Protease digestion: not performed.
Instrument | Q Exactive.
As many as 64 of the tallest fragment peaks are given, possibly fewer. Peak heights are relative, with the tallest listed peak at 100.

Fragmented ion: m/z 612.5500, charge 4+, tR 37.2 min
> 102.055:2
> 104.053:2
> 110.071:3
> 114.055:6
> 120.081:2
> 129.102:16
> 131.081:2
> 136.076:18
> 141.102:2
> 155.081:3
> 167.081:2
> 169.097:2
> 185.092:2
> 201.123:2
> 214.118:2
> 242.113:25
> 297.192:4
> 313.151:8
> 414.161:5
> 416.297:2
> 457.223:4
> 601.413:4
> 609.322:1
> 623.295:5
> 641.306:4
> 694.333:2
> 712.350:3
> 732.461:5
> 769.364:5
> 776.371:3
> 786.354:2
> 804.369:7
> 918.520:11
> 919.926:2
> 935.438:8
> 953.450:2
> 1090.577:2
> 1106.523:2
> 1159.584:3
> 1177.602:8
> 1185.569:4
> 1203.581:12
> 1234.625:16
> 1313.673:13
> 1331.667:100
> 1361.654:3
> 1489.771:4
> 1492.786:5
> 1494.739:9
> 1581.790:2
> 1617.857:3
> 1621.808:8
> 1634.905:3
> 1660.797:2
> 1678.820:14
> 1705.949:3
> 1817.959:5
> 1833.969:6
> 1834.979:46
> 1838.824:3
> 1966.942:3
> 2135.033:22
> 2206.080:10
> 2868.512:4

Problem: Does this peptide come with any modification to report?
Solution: Reportable modification: yes; acetylation on the N-terminus and carbamidomethylation on C7.

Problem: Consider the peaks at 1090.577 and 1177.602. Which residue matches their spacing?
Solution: A gap of 87.025 fits serine (S), residue mass 87.032.

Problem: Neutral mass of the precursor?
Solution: 2446.171 Da, the result of (m/z minus 1.00728) times 4.

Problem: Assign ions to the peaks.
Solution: 102.055 = immonium E | 104.053 = immonium M | 114.055 = b1 | 129.102 = y1-18 | 136.076 = immonium Y | 141.102 = internal AP-28 | 155.081 = internal PG | 167.081 = internal PS-18 | 169.097 = internal AP | 185.092 = internal PS | 214.118 = a2 | 242.113 = b2 | 297.192 = internal PAK | 313.151 = b3 | 414.161 = internal PGSGD | 416.297 = y3 | 457.223 = internal PAKC(cam) | 601.413 = y5 | 641.306 = internal PAKC(cam)PS | 712.350 = y20^3 | 732.461 = y6 | 769.364 = b7 | 918.520 = y8 | 919.926 = y17^2 | 935.438 = b9-18 | 953.450 = b9 | 1090.577 = y10 | 1159.584 = y11-18 | 1177.602 = y11 | 1234.625 = y12 | 1313.673 = y13-18 | 1331.667 = y13 | 1494.739 = y14 | 1581.790 = y15 | 1660.797 = y16-18 | 1678.820 = y16 | 1838.824 = y17 | 1966.942 = y18 | 2135.033 = y20 | 2206.080 = y21

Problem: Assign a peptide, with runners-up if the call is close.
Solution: (ac)-AQAPAKC(cam)PSYPGSGDGEMGKLRK (0.99)